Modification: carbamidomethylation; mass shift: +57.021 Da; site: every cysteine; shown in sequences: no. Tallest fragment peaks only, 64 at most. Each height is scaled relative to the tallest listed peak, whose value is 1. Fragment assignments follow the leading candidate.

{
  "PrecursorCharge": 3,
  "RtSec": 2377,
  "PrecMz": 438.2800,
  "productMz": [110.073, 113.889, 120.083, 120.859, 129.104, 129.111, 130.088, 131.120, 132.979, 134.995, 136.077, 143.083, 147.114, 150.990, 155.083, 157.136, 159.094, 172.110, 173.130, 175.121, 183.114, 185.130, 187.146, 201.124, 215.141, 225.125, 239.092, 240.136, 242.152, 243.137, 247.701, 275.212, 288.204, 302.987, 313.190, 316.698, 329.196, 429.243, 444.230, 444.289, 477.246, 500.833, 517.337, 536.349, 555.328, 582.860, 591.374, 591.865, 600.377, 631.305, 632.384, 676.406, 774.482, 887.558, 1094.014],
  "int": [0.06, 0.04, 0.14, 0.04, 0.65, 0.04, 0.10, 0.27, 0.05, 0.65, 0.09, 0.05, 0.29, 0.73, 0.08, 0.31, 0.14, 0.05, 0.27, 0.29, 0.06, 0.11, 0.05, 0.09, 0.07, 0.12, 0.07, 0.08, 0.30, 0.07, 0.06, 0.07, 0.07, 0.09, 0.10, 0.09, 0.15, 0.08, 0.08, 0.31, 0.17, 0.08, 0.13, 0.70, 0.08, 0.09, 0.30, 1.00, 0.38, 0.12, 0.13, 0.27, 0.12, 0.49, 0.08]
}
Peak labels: y1 +K = 147.114, y2 +K = 275.212, y4 +LE = 517.337, y6 +EK = 774.482, y7 +L = 887.558, y7^2 = 444.289, y8^2 +I = 500.833, y9^2 +A = 536.349, y10^2 +Q = 600.377, b2 +IQ = 242.152, b3 +A = 313.190, y1-H2O = 129.104, y1-NH3 = 130.088, y10-H2O^2 = 591.374, y10-NH3^2 = 591.865, b2-NH3 = 225.125, int AI-CO = 157.136, int AI = 185.130, int LE-CO = 215.141, int LE = 243.137
Match: IQAILEKLEKK
Reliability: firm
Also possible: none
Mods: none; Theoretical neutral mass: 1311.8126 Da; Mass error: +4.2 ppm; Share of listed intensity explained: 54%; Backbone bonds with an ion: 8 of 10; Protein: BAG family molecular chaperone regulator 4 (BAG4, O95429); Taxon: Homo sapiens

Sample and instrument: The specimen is from Homo sapiens. The proteins had been digested by trypsin. Precursor fragmentation: HCD.